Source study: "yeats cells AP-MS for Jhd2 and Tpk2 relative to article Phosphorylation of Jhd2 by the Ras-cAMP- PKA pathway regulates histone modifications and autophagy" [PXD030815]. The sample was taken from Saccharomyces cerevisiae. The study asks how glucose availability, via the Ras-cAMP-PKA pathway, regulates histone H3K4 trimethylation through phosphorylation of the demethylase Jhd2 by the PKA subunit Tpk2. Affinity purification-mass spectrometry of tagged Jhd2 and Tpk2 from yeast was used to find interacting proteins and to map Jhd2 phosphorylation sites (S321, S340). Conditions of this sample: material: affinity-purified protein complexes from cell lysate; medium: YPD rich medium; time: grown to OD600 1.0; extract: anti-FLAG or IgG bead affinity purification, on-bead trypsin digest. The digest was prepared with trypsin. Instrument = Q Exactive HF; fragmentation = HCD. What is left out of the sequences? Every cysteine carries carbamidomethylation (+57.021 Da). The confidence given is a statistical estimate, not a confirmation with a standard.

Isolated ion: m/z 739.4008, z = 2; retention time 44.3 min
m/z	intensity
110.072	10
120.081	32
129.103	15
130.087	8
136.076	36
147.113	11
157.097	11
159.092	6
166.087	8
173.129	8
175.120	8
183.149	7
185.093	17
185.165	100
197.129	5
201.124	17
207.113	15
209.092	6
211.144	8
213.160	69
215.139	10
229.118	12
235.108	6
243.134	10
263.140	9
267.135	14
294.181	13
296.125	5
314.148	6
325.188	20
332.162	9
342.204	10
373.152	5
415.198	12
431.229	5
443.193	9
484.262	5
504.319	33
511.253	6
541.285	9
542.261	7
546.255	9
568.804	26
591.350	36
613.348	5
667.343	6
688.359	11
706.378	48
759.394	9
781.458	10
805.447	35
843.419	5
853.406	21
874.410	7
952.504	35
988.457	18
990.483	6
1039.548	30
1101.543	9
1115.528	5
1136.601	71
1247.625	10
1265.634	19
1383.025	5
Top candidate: VIEPSFVDSPLFK [confident, 99%]
PTMs: none | Formula: C71H108N14O20 | Intensity explained: 65% | Bond coverage: 9 of 12 | From protein: Malate dehydrogenase, mitochondrial (MDH1, P17505)
Assigned peaks:
120.081: F immonium
129.103: y1-H2O
130.087: y1-NH3
147.113: y1
157.097: int PS-CO
183.149: int PL-CO
185.093: int PS
185.165: a2
207.113: int SF-CO
211.144: int PL
213.160: b2
215.139: int IE-CO
235.108: int SF
243.134: int IE
294.181: y2
314.148: int PSF-H2O
332.162: int PSF
342.204: b3
431.229: int PSFV
504.319: y4
546.255: int PSFVD
568.804: y10++
591.350: y5
706.378: y6
805.447: y7
1039.548: y9
1136.601: y10
1247.625: y11-H2O
1265.634: y11